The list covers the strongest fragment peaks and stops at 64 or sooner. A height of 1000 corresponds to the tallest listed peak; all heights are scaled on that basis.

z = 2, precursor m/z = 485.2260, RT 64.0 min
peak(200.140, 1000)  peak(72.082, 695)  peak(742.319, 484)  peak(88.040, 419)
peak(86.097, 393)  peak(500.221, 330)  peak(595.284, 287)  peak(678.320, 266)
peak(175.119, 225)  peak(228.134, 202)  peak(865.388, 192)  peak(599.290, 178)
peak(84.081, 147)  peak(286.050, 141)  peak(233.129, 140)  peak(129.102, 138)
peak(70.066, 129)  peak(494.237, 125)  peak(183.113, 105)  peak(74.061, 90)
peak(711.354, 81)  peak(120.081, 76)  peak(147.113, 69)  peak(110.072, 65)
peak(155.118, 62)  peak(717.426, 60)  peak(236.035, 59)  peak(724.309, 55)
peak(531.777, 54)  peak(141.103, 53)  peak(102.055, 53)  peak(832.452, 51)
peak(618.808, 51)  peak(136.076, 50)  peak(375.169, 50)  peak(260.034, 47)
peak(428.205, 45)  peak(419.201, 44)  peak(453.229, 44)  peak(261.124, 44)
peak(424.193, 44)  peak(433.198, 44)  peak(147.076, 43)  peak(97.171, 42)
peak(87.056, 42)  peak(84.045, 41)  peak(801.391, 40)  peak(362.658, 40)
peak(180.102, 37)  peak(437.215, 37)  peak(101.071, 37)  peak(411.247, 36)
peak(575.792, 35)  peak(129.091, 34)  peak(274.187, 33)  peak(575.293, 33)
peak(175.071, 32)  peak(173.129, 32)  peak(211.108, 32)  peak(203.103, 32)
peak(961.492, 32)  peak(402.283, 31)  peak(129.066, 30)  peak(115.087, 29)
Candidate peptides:
#1 NIM[Oxidation]TGFDR	99%
Modified residues: oxidation on M3
Elemental formula: C40H64N12O14S
Precursor mass error: -1.2 ppm
Organism: Drosophila melanogaster
Neutral mass: 968.437 Da
Order taken from the database: F6-D7
Fragment matches: 200.14 [a2], 742.32 [y6], 88.04 [Imm-D], 86.10 [Imm-L/I], 595.28 [y5], 678.32 [y6-CH4SO], 175.12 [y1], 228.13 [b2], 494.24 [y4], 74.06 [Imm-T], 120.08 [Imm-F], 724.31 [y6-H2O], 375.17 [b3], 428.21 [y7^2], 419.20 [y3-H2O], 453.23 [prec-CH4SO^2], 87.06 [a1], 362.66 [y6-H2O^2], 437.22 [y3], 211.11 [b2-NH3]

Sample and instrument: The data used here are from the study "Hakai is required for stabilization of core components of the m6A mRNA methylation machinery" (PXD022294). The sample material stems from Drosophila melanogaster. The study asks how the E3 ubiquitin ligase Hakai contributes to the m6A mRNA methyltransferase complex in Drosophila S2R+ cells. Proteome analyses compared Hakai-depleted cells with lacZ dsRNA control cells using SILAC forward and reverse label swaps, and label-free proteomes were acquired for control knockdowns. Sample conditions: strain: S2R+; material: cells; genotype: control knockdown (lacZ dsRNA). The digesting enzyme was trypsin. Setup: Q Exactive Plus, HCD.